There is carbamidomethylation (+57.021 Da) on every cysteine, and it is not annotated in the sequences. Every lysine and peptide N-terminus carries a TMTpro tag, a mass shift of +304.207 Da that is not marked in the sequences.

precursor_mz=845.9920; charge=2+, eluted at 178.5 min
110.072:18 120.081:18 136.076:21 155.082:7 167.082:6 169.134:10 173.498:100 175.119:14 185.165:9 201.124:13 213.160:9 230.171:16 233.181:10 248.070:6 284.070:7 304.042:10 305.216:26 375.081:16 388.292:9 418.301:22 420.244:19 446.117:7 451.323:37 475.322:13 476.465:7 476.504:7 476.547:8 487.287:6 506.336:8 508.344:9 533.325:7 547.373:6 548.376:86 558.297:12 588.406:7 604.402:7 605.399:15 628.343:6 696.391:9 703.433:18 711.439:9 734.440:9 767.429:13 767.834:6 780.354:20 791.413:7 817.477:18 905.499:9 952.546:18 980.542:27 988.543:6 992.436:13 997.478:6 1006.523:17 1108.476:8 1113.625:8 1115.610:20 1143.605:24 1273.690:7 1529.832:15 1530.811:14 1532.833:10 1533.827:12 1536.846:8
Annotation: 451.32 is y1, 548.38 is y2, 711.44 is y3, 988.54 is y5, 1273.69 is y8, 418.30 is b1, 475.32 is b2, 588.41 is b3, 703.43 is b4, 817.48 is b5, 980.54 is b6, 1143.61 is b7, 628.34 is y8-H2O(2+), 952.55 is a6, 1115.61 is a7, 136.08 is Imm-Y, 305.22 is tag ion
Top hit: LGLDNYYPK
Estimated confidence: confident
Other possibilities: none found
Precursor error: +6.4 ppm
Backbone bonds with an ion: 8 of 8
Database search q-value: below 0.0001
Order taken from the database: none

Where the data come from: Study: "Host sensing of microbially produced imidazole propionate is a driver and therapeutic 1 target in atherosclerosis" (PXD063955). Sample from Mus musculus. The digesting enzyme was trypsin. Note that the data were acquired on Orbitrap Fusion with HCD fragmentation.